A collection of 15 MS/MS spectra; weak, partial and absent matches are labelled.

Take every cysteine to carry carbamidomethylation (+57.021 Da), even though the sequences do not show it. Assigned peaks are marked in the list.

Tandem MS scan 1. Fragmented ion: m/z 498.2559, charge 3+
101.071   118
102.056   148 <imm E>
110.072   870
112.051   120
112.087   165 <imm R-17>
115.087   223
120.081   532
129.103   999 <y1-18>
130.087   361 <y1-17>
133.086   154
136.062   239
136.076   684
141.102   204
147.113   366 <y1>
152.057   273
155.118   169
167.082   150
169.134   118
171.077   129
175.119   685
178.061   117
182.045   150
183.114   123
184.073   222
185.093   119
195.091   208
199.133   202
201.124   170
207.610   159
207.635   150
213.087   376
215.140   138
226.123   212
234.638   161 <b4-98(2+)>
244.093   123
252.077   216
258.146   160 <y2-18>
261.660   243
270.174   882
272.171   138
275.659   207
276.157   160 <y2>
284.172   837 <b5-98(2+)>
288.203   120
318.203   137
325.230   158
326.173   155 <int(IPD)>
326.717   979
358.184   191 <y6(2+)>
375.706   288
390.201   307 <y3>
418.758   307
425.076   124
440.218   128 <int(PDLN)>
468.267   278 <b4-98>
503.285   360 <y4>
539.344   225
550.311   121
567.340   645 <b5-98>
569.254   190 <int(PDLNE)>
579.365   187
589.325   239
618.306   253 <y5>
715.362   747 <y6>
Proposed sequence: KRNS[Phospho]VIPDLNEK
ID confidence: firm, 99%
Also possible: n/a
PTMs: phosphorylation on S4
Chemical formula: C60H106N19O23P
Neutral mass: 1491.746 Da

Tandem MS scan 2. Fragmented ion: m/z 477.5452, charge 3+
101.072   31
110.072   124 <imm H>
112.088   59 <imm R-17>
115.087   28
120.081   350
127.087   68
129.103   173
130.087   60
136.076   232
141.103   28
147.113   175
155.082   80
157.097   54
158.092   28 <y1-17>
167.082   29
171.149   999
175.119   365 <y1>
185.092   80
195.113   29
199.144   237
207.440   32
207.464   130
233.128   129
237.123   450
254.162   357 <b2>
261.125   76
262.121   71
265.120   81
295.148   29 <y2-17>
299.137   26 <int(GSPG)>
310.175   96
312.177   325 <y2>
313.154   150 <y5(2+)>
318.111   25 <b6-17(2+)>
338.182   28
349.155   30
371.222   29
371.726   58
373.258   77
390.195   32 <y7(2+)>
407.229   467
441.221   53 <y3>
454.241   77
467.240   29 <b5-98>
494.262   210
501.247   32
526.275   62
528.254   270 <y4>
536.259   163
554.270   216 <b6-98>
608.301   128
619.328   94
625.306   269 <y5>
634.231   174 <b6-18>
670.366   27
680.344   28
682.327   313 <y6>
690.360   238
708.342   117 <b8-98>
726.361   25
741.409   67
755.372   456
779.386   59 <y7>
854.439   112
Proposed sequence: RPS[Phospho]SGSPGPSEHR
ID confidence: tentative, 50%
Also possible: RPSS[Phospho]GSPGPSEHR, speculative, 35%; RPSSGS[Phospho]PGPSEHR, speculative, 15%
The site of the modification is ambiguous.
Neutral mass: 1429.614 Da

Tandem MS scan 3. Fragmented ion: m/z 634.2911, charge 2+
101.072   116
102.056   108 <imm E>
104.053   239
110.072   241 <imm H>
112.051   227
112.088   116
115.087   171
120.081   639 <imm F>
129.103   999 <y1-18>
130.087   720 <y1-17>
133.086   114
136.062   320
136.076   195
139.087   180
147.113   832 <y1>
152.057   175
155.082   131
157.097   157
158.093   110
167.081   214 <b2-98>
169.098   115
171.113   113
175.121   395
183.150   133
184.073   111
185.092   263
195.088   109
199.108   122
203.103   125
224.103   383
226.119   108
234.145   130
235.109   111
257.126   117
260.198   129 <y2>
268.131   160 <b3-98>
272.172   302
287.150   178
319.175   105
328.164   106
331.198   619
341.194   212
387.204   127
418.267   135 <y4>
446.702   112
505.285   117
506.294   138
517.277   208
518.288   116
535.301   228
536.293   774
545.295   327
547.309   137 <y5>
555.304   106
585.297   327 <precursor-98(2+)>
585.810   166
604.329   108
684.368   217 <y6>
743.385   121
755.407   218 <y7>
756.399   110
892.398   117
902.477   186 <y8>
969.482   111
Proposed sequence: S[Phospho]PTFAHEASLK
ID confidence: fair, 75%
Also possible: SPT[Phospho]FAHEASLK, speculative, 20%
The site of the modification is ambiguous.
Neutral mass: 1266.568 Da

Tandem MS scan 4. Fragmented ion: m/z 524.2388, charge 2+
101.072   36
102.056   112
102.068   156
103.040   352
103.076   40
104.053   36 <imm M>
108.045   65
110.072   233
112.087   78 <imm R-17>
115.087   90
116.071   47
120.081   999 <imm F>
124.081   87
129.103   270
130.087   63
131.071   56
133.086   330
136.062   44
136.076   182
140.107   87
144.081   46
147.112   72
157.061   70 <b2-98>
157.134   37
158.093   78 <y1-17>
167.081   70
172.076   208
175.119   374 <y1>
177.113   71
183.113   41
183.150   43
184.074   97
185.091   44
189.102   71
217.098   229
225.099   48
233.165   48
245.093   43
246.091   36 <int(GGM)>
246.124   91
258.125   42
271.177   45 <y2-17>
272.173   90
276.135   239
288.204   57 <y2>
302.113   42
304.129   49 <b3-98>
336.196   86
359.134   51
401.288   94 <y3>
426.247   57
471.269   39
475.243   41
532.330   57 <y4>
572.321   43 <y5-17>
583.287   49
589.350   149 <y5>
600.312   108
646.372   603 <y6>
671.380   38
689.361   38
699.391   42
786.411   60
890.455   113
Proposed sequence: SS[Phospho]FGGMLLR
ID confidence: fair, 65%
Also possible: S[Phospho]SFGGMLLR, speculative, 30%
The site of the modification is ambiguous.
Neutral mass: 1046.463 Da

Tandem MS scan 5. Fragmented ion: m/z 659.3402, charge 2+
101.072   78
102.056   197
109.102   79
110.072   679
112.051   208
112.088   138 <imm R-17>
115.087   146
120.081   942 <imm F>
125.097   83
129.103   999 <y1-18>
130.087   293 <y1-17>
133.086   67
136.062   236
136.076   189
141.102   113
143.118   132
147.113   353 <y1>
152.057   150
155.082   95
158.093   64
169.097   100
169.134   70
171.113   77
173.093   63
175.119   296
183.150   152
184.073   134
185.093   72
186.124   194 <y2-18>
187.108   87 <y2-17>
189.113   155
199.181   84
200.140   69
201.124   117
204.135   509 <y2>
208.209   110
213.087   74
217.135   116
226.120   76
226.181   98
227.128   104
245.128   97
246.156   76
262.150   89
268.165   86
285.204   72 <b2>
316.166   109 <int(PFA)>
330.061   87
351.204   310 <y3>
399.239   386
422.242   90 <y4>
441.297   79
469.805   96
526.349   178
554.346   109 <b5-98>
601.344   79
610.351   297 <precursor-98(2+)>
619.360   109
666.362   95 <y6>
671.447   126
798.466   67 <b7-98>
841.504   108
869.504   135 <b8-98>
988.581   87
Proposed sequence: RKS[Phospho]SLPFAFGK
ID confidence: tentative, 55%
Also possible: RKSS[Phospho]LPFAFGK, tentative, 40%
The site of the modification is ambiguous.
Neutral mass: 1316.666 Da

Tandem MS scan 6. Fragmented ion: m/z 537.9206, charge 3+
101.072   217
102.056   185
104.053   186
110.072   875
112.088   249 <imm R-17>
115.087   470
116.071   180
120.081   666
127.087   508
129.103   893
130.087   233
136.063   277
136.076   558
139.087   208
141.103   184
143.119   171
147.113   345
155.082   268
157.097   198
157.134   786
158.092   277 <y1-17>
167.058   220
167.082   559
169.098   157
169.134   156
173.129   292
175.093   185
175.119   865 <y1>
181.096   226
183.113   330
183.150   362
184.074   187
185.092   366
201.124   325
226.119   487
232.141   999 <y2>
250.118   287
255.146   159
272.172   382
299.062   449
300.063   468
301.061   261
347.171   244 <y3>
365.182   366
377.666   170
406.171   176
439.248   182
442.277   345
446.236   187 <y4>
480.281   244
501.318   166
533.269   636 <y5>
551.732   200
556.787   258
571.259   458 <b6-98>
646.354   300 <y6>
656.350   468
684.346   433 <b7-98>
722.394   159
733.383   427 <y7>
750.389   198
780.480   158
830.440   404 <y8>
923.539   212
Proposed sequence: S[Phospho]GSRSNLPSISVDGR
ID confidence: tentative, 40%
Also possible: SGSRS[Phospho]NLPSISVDGR, speculative, 35%; SGS[Phospho]RSNLPSISVDGR, speculative, 20%
The site of the modification is ambiguous.
Neutral mass: 1610.740 Da

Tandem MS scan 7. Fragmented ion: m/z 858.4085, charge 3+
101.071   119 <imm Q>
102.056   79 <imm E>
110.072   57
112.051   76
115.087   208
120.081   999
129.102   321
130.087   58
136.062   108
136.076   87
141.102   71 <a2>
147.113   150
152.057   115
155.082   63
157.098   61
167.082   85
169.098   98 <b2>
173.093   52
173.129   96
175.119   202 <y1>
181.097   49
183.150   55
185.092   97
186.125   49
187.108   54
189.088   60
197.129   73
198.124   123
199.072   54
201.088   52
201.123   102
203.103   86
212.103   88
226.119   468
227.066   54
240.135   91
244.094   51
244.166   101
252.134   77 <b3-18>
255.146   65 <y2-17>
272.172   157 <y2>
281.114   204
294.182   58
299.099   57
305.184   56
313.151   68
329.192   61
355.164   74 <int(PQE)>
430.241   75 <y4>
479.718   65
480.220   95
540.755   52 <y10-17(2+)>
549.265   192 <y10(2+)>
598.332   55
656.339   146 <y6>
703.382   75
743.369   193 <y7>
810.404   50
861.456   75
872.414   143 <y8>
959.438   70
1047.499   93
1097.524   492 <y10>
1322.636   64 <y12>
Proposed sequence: APTITIDTTAVS[Phospho]PQPQESPESAPR
ID confidence: tentative, 60%
Also possible: APTIT[Phospho]IDTTAVSPQPQESPESAPR, speculative, 10%; APT[Phospho]ITIDTTAVSPQPQESPESAPR, speculative, 10%; APTITIDTT[Phospho]AVSPQPQESPESAPR, speculative, 5%
The site of the modification is ambiguous.
Neutral mass: 2572.204 Da

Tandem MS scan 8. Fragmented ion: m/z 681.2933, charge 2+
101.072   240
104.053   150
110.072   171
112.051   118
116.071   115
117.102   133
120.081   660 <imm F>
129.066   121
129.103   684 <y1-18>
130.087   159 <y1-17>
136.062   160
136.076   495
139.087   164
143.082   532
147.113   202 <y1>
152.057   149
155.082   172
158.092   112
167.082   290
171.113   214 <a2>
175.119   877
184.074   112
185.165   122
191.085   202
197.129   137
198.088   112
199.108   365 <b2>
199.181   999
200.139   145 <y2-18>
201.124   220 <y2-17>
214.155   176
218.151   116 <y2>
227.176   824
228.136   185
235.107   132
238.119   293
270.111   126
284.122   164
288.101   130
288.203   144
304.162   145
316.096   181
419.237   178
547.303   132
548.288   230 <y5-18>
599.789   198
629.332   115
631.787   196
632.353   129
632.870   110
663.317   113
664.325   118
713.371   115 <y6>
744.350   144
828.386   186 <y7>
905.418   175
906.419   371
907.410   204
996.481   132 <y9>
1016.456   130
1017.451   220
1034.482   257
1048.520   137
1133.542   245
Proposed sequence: TPS[Phospho]PADFFNSAK
ID confidence: good, 95%
Also possible: n/a
PTMs: phosphorylation on S3
Chemical formula: C58H85N14O22P
Neutral mass: 1360.572 Da

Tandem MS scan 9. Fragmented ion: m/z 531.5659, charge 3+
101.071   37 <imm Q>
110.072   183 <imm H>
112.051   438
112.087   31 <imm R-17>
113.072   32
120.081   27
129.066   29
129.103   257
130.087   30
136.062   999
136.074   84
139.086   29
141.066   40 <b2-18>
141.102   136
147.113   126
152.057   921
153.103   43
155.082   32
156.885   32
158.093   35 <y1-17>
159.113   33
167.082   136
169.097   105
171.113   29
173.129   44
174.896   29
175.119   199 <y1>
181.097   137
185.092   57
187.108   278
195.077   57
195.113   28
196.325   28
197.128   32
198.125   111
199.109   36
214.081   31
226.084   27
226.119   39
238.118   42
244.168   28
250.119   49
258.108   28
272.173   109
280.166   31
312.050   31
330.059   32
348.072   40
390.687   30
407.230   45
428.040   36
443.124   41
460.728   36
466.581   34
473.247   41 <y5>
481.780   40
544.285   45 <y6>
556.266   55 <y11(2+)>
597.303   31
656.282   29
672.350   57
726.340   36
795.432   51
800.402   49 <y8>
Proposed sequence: ASGS[Phospho]VSSHQQAGGPSR
ID confidence: tentative, 55%
Also possible: AS[Phospho]GSVSSHQQAGGPSR, speculative, 30%
The site of the modification is ambiguous.
Neutral mass: 1591.676 Da

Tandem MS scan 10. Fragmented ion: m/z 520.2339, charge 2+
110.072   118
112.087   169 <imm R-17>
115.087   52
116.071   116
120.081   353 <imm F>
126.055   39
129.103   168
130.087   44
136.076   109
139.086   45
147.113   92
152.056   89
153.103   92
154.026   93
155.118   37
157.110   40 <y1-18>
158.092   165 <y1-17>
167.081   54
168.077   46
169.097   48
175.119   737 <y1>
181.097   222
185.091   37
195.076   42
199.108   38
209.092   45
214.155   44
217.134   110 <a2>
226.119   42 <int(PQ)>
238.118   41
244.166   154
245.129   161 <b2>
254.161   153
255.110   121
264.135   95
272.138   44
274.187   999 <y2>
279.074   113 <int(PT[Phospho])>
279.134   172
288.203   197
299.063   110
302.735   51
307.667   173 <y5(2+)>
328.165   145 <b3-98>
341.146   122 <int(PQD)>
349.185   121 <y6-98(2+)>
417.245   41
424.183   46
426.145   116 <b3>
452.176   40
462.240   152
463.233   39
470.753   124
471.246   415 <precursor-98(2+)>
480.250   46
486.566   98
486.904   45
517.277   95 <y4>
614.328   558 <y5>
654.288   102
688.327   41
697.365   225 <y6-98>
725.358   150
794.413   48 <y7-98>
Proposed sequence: FPT[Phospho]PQDVR
ID confidence: firm, 99%
Also possible: n/a
PTMs: phosphorylation on T3
Chemical formula: C43H67N12O16P
Neutral mass: 1038.453 Da

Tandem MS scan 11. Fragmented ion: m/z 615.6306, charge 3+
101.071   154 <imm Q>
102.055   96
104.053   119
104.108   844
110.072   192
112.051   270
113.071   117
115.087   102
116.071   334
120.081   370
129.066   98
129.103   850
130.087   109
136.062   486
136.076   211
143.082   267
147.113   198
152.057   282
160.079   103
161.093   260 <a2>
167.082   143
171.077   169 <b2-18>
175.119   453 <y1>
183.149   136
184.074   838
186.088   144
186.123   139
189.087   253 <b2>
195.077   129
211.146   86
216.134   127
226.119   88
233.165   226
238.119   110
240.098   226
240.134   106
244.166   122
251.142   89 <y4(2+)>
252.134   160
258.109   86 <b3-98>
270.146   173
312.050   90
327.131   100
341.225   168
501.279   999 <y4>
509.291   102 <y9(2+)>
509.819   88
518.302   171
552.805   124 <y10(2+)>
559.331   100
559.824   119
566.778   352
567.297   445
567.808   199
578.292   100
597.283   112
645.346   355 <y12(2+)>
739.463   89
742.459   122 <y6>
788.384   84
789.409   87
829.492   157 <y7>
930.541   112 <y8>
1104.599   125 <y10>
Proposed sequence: STS[Phospho]SLGQSSTSKLPQTR
ID confidence: tentative, 45%
Also possible: STSS[Phospho]LGQSSTSKLPQTR, speculative, 35%; S[Phospho]TSSLGQSSTSKLPQTR, speculative, 10%; ST[Phospho]SSLGQSSTSKLPQTR, speculative, 5%
The site of the modification is ambiguous.
Neutral mass: 1843.870 Da

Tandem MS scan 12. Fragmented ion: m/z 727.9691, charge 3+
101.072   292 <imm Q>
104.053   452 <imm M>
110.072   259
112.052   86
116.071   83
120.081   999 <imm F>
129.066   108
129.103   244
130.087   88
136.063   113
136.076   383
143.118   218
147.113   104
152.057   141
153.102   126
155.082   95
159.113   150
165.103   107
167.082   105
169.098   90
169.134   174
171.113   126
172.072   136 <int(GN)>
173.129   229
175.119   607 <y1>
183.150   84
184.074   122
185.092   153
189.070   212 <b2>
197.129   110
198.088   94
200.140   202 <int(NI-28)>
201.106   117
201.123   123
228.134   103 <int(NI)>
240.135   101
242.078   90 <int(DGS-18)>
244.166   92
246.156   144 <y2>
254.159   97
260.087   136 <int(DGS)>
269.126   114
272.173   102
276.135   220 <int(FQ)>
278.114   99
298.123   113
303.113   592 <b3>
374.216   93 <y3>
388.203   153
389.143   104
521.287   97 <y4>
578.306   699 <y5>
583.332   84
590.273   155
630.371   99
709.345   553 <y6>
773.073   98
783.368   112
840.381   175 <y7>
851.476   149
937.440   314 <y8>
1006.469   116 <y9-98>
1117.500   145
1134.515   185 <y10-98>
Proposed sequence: MGNIDGSFQQS[Phospho]PMMGFQAR
ID confidence: firm, 98%
Also possible: n/a
PTMs: phosphorylation on S11
Chemical formula: C88H137N26O31PS3
Neutral mass: 2180.885 Da

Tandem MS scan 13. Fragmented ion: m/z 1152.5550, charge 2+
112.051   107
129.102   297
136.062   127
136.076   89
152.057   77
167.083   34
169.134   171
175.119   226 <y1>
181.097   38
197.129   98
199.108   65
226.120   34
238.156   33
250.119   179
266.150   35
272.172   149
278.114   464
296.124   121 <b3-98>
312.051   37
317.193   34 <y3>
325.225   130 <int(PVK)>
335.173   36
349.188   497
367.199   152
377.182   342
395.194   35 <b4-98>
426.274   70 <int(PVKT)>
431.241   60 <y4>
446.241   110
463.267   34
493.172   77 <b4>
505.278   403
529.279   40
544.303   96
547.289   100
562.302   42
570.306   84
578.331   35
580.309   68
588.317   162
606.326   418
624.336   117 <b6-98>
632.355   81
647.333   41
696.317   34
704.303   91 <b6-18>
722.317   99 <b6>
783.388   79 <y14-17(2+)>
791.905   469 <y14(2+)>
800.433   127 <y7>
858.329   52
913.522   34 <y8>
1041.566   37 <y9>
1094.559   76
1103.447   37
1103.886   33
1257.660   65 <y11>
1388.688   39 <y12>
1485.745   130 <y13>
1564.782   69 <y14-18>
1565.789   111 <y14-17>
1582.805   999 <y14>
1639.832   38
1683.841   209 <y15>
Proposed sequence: [Acetyl]-S[Phospho]SPVKTPPMSEQIQQLNAAR
ID confidence: fair, 80%
Also possible: [Acetyl]-SS[Phospho]PVKTPPMSEQIQQLNAAR, speculative, 20%
The site of the modification is ambiguous.
Neutral mass: 2303.095 Da

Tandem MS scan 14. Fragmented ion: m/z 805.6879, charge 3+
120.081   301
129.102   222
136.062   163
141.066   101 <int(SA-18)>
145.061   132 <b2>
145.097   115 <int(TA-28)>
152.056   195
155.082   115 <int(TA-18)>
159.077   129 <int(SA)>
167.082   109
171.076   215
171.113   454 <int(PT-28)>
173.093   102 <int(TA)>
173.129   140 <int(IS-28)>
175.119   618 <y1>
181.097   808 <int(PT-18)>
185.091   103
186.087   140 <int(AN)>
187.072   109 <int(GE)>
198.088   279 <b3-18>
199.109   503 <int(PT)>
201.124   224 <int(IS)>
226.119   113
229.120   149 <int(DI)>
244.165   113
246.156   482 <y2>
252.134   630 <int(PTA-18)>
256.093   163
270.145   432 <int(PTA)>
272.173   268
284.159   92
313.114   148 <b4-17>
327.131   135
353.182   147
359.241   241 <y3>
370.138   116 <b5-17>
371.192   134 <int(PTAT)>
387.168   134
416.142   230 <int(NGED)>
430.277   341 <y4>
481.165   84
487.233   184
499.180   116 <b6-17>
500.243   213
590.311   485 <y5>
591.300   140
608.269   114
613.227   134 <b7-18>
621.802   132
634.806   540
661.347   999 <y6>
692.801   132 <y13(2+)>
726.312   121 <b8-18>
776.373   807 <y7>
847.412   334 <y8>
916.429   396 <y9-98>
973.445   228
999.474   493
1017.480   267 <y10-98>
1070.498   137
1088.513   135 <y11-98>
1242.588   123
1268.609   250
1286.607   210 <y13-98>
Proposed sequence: GSANGEDISTVPTATS[Phospho]ADACALAR
ID confidence: good, 95%
Also possible: n/a
PTMs: phosphorylation on S16
Chemical formula: C93H156N29O42PS
Neutral mass: 2414.042 Da

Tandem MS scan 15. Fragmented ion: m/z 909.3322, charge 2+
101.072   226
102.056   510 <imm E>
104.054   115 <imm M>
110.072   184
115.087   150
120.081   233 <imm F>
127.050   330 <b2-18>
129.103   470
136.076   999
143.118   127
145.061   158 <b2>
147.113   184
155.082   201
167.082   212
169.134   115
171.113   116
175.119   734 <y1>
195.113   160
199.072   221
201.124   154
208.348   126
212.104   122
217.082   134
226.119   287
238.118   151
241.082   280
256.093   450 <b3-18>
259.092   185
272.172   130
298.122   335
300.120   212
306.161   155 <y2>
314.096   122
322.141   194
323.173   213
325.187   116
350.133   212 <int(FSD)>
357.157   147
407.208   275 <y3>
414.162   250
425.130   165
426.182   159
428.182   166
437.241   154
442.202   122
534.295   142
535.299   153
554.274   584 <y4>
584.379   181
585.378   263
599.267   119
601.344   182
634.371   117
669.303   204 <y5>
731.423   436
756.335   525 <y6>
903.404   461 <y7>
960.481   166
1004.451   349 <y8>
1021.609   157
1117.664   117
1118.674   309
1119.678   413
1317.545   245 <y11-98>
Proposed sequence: GSEEDS[Phospho]ETFSDFTMR
ID confidence: good, 95%
Also possible: n/a
PTMs: phosphorylation on S6
Chemical formula: C71H105N18O34PS
Neutral mass: 1816.650 Da

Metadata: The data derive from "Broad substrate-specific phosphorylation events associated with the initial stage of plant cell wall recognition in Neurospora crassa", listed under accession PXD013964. Sampled organism(s): Neurospora crassa. The digest was prepared with trypsin. The spectra were recorded on Q Exactive.